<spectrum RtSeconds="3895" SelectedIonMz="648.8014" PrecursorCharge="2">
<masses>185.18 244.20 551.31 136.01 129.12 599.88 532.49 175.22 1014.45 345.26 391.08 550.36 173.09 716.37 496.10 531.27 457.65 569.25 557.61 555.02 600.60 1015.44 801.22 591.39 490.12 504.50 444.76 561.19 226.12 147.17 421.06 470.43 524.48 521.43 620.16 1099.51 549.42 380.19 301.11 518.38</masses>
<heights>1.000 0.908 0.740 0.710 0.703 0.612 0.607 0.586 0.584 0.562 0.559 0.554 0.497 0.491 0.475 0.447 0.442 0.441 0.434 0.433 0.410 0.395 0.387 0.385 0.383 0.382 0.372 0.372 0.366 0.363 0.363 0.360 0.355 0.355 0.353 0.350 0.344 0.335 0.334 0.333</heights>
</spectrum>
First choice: VLS[+79.9663]SNNAGETPK (confidence 80%) or VLSS[+79.9663]NNAGETPK (confidence 20%)
Source protein: Serine/threonine-protein kinase PKH3 (PKH3, Q03306); Location: 751-762; Species: Saccharomyces cerevisiae
Explained peaks (top candidate):
y1-H2O	129.12
y1	147.17
a2	185.18
y2-H2O	226.12
y2	244.20
y3	345.26
b3	380.19
y5	531.27
parent-H3PO4^2+	599.88
y7	716.37
y11-H3PO4	1099.51

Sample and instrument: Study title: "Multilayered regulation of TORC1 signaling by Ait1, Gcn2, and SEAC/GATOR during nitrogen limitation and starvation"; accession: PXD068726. The origin of the sample is Saccharomyces cerevisiae. Enzyme: trypsin. The instrument was Orbitrap Fusion Lumos. Fragment tolerance: 0.5 m/z.